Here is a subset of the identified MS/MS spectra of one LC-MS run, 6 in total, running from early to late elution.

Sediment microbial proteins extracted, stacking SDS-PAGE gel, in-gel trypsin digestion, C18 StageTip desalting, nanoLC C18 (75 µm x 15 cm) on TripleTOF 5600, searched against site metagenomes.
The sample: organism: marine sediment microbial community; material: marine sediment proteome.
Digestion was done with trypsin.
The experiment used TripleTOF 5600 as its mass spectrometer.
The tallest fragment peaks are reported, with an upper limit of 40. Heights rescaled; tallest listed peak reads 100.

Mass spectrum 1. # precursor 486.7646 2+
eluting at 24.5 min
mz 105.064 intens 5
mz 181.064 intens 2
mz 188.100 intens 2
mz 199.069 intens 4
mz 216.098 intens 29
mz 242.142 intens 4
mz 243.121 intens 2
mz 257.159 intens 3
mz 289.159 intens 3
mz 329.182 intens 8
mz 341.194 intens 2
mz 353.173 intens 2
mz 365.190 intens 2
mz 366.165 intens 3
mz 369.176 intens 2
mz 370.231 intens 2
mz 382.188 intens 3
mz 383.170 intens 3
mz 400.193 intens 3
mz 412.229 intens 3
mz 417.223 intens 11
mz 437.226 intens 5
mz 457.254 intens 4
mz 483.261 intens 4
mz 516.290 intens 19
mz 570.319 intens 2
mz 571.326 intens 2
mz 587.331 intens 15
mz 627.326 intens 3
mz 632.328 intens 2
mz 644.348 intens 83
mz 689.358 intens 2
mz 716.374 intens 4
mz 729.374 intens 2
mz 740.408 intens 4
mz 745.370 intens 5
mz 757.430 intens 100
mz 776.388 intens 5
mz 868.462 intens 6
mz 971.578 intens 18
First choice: SQLGAVQNR (99%)
Calculated monoisotopic mass: 971.5148 Da
Mass error: -0.2 ppm
Cleavages seen: 6 of 8
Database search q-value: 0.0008
Residues whose order the peaks leave open: S1-Q2, N8-R9
Annotation:
| m/z | ion |
|---|---|
| 289.159 | y2 +NR |
| 417.223 | y3 +Q |
| 516.290 | y4 +V |
| 587.331 | y5 +A |
| 644.348 | y6 +G |
| 757.430 | y7 +L |
| 216.098 | b2 +SQ |
| 329.182 | b3 +L |
| 400.193 | y3-NH3 |
| 627.326 | y6-NH3 |
| 740.408 | y7-NH3 |
| 868.462 | y8-NH3 |
| 199.069 | b2-NH3 |
| 369.176 | b4-NH3 |
| 188.100 | a2 |

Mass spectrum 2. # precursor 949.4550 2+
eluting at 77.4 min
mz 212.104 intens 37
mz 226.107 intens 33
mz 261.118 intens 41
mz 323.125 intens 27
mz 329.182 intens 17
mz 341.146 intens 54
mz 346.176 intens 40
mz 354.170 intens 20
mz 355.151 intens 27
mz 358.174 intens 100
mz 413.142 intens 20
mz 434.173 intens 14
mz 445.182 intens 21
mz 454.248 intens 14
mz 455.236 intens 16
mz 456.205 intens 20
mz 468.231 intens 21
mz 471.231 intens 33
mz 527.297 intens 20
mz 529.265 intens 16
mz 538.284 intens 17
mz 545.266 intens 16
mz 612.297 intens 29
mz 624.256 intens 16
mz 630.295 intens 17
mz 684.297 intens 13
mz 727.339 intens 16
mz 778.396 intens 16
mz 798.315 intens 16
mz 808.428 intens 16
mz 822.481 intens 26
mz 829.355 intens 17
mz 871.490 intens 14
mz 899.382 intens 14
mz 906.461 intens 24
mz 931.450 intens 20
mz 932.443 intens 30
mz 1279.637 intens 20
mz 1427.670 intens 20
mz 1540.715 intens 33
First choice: KAEAETPQQSPMELPNQ (90%)
Calculated monoisotopic mass: 1896.8887 Da
Mass error: +3.5 ppm
Cleavages seen: 5 of 16
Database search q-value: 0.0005
Residues whose order the peaks leave open: K1-E3, A4-E5, T6-E13, N16-Q17
Annotation:
| m/z | ion |
|---|---|
| 261.118 | y2 +NQ |
| 358.174 | y3 +P |
| 329.182 | b3 +KAE |
| 529.265 | b5 +AE |
| 1427.670 | b13 |
| 1540.715 | b14 +L |
| 341.146 | y3-NH3 |
| 612.297 | b6-H2O |
| 471.231 | internal-PMEL |

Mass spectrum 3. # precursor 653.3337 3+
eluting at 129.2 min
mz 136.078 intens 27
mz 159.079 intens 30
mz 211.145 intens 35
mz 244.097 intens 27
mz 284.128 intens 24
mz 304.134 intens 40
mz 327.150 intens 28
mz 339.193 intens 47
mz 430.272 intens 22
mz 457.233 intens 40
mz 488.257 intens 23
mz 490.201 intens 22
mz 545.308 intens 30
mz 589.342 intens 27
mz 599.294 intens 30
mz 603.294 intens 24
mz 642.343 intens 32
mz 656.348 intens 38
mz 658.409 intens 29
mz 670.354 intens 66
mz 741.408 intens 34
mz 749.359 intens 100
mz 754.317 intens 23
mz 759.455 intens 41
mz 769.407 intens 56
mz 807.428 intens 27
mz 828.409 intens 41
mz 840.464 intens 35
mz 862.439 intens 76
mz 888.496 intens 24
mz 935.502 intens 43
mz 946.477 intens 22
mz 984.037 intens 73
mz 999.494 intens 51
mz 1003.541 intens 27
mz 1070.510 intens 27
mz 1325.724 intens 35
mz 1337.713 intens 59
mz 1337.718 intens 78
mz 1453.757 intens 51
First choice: IERAEAVADDETLDGLIK (90%)
Calculated monoisotopic mass: 1957.0004 Da
Mass error: -10.8 ppm
Cleavages seen: 7 of 17
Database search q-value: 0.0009
Residues whose order the peaks leave open: I1-A6, L13-K18
Annotation:
| m/z | ion |
|---|---|
| 658.409 | y6 |
| 759.455 | y7 +T |
| 888.496 | y8 +E |
| 1003.541 | y9 +D |
| 670.354 | b6 |
| 769.407 | b7 +V |
| 840.464 | b8 +A |
| 1070.510 | b10 +DD |

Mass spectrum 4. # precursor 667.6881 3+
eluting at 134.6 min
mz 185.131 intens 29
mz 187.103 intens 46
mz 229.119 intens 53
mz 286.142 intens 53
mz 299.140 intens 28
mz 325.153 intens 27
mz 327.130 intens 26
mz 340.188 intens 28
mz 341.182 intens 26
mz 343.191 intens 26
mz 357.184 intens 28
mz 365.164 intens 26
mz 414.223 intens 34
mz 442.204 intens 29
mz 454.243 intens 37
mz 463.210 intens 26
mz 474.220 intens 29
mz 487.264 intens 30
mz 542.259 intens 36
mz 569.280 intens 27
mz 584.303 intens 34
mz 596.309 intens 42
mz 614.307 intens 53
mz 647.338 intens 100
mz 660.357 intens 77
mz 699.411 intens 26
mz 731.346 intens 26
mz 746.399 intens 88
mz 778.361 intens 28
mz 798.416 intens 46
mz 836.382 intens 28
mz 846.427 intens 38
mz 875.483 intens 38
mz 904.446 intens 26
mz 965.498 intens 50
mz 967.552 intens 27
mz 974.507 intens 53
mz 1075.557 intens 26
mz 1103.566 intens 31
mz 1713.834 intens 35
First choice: TLAEQALAQTDLVSNDAIK (90%)
Calculated monoisotopic mass: 2000.0426 Da
Mass error: -0.1 ppm
Cleavages seen: 5 of 18
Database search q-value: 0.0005
Residues whose order the peaks leave open: T1-A6, L7-Q9, D11-L12, S14-K19
Annotation:
| m/z | ion |
|---|---|
| 647.338 | y6 |
| 746.399 | y7 +V |
| 974.507 | y9 +DL |
| 1075.557 | y10 +T |
| 614.307 | b6 |
| 596.309 | b6-H2O |

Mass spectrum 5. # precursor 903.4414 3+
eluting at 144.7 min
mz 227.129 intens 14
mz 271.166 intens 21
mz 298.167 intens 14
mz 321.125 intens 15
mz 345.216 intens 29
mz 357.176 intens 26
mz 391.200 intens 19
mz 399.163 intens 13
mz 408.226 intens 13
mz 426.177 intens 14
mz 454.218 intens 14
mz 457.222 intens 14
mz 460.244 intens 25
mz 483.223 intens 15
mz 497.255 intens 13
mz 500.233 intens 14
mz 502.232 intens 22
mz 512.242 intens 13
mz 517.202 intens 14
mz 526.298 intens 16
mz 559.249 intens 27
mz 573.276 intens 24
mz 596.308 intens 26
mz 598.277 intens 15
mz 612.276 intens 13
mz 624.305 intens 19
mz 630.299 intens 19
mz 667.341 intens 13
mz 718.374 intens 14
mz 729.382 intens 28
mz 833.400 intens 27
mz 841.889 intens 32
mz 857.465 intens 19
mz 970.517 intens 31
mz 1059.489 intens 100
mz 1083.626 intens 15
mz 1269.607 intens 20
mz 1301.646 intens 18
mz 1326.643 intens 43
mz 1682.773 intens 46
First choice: DAMIAAGVPTVPGSDGPLPEDEETALR (90%)
Calculated monoisotopic mass: 2707.3011 Da
Mass error: +0.5 ppm
Cleavages seen: 9 of 26
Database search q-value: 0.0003
Residues whose order the peaks leave open: D1-A5, V8-V11, P12-D15, P17-L18, P19-E20, E22-R27
Annotation:
| m/z | ion |
|---|---|
| 718.374 | y6 |
| 833.400 | y7 +D |
| 1059.489 | y9 +PE |
| 1269.607 | y11 +PL |
| 1326.643 | y12 +G |
| 1682.773 | y16 |
| 841.889 | y16^2+ |
| 502.232 | b5 |
| 573.276 | b6 +A |
| 630.299 | b7 +G |
| 612.276 | b7-H2O |

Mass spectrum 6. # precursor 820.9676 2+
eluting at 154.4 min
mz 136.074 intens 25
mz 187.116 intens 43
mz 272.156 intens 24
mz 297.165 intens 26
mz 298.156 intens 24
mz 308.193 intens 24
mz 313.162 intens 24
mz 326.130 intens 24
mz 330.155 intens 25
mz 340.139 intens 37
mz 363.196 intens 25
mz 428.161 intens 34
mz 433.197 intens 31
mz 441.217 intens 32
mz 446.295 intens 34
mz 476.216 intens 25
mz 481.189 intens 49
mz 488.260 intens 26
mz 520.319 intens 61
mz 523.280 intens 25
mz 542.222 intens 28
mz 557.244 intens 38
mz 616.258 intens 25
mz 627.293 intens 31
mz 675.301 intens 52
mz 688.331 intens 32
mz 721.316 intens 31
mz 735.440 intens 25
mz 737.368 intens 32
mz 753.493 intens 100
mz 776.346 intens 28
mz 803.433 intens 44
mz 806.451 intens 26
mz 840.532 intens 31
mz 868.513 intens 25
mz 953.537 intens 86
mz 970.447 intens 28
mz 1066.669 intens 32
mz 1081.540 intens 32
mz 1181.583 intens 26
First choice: AVGDTMIISPPLVISK (90%)
Calculated monoisotopic mass: 1639.9219 Da
Mass error: -0.8 ppm
Cleavages seen: 5 of 15
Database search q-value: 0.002
Residues whose order the peaks leave open: A1-M6, P10-L12, V13-K16
Annotation:
| m/z | ion |
|---|---|
| 446.295 | y4 |
| 753.493 | y7 +PPL |
| 840.532 | y8 +S |
| 1066.669 | y10 +II |
| 688.331 | b7 |
| 557.244 | b6-H2O |